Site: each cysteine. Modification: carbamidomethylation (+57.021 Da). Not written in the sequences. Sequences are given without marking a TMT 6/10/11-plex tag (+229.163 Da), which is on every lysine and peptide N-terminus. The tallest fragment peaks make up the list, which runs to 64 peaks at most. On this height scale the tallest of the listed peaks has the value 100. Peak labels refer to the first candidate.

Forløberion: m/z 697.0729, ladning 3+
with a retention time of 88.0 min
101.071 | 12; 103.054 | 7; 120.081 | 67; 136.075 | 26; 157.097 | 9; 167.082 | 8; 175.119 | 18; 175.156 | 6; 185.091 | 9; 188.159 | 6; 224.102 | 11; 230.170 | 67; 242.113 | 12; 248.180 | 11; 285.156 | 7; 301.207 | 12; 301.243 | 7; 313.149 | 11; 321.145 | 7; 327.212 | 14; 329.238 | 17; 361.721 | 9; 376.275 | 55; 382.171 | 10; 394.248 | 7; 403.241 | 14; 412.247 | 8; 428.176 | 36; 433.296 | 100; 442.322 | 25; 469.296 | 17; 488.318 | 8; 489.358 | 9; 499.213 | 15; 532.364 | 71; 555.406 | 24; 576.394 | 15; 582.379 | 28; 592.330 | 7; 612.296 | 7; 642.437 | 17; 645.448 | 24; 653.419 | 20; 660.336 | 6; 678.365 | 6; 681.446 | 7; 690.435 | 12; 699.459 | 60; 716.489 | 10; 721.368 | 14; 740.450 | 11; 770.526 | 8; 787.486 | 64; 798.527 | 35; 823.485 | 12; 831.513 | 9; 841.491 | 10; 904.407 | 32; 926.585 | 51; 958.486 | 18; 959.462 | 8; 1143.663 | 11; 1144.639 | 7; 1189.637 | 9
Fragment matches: {"120.081": "F immonium", "230.170": "intact tag", "301.207": "b1", "376.275": "y1", "394.248": "y5^2+", "469.296": "b3", "489.358": "y2", "576.394": "y3", "582.379": "b4", "653.419": "b5", "690.435": "y4", "740.450": "b6", "787.486": "y5", "823.485": "b7-H2O", "841.491": "b7", "1189.637": "b10"}
Interpretation: APAIASTFSNIPNSLK
Confidence in the match: confident
PTMs: only the fixed ones | Elemental formula: C89[13C]8H159N21[15N]2O27 | Precursor error: -0.8 ppm | Bonds covered: 12 of 15 | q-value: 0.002 | Cleavage: one end was not made by the enzyme

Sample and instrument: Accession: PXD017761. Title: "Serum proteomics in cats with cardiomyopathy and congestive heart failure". Sample: Felis catus. Sample details: material: serum. For digestion, trypsin was used. The mass spectrometer was Q Exactive.